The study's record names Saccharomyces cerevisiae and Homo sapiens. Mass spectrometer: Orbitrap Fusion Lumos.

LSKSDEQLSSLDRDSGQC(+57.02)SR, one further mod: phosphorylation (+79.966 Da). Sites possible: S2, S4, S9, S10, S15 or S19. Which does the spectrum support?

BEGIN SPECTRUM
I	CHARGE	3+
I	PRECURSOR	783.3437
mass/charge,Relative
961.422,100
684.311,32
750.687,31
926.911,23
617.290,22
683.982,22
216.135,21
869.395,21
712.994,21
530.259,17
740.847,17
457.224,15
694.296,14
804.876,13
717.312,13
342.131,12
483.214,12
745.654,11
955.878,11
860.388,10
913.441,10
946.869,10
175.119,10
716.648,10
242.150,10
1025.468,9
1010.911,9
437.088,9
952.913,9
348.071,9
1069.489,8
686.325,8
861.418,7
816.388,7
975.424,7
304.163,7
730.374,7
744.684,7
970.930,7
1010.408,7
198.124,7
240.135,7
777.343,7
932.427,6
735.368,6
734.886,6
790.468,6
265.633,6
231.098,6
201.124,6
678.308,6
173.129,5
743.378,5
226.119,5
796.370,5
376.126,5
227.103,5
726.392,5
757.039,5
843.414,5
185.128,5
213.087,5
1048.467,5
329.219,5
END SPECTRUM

b(2) at 201.124, b(3) at 329.219 and y(17)++ at 1010.408: consistent with S4, not with S2. Putting the modification on S4 matches y(13)++ at 740.847, y(15)++ at 869.395 and y(16)++ at 926.911; putting it on S9 does not. y(13)++ at 740.847, y(15)++ at 869.395 and y(16)++ at 926.911: consistent with S4, not with S10. It is on S4, making the peptide LSKS(+79.97)DEQLSSLDRDSGQC(+57.02)SR.

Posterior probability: 0.99
Annotated peaks: 175.119 [y(1)], 694.296 [y(6)], 483.214 [y(8)++], 740.847 [y(13)++], 804.876 [y(14)++], 869.395 [y(15)++], 926.911 [y(16)++], 1010.408 [y(17)++], 716.648 [y(18)+++], 745.654 [y(19)+++], 201.124 [b(2)], 329.219 [b(3)], 860.388 [y(15)-H2O++], 961.422 [y(17)-H3PO4++], 1025.468 [y(18)-H3PO4++], 173.129 [a(2)], 750.687 [p-H3PO4+++], 777.343 [p-H2O+++], 198.124 [internal-SK-H2O], 216.135 [internal-SK], 242.150 [internal-QL], 376.126 [internal-QC(+57.02)S], 1010.911 [y(17)++ iso1]